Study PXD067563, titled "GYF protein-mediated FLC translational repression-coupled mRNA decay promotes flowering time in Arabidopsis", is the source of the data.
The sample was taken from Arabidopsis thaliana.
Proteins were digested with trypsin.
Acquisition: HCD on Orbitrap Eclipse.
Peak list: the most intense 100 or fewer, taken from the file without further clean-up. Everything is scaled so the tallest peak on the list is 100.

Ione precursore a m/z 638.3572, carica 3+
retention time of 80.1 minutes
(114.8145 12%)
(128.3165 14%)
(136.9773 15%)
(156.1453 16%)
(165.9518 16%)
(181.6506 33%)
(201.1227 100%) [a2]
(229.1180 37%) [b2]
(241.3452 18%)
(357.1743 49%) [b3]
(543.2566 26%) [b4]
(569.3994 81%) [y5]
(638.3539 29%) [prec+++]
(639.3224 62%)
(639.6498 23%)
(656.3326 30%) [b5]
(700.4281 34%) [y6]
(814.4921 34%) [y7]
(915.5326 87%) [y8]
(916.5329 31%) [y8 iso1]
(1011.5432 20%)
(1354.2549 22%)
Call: DIQWLQTITNMPILVK
Probability correct: 90%
PTMs: none; Chemical formula: C88H145N21O24S; Error: +0.3 ppm; Explained intensity: 68%; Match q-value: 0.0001